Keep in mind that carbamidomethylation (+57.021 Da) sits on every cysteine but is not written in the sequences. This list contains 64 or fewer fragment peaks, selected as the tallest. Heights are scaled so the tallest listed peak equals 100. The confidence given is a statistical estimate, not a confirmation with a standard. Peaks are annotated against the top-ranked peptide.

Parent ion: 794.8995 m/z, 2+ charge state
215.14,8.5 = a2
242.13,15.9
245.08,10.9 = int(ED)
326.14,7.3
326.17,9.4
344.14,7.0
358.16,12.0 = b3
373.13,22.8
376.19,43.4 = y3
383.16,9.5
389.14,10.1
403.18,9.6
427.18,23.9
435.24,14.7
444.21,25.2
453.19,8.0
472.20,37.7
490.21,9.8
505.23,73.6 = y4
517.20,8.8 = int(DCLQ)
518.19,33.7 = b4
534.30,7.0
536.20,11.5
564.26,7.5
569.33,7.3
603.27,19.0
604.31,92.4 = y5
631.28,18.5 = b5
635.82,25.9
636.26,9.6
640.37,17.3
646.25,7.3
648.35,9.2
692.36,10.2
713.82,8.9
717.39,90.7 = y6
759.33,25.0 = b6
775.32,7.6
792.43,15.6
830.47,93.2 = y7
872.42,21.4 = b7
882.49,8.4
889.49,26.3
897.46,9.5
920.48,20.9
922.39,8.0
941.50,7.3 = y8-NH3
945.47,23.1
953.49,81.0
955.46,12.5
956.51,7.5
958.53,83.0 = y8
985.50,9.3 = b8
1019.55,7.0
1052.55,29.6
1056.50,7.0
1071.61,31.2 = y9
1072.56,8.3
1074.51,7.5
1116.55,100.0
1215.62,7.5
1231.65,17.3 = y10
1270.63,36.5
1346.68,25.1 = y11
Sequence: LEDCLQLLVESNR
Confidence in the match: strong, 90%
Modified residues: only the fixed ones; Molecular formula: C66H113N19O24S; Calculated mass: 1587.7927 Da; Backbone bonds with an ion: 9 of 12; Neutral mass: 1587.784 Da
Further peaks fit a co-eluting peptide: GAEDVYGTFNVLM(+15.99)R [z=2] - 373.13 b4, 435.24 y3, 472.20 b5, 648.35 y5, 953.49 y8, 1116.55 y9, 1215.62 y10

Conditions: The sample derives from Arabidopsis thaliana. Enzymatic digestion was performed using trypsin. The measurements were made on maXis.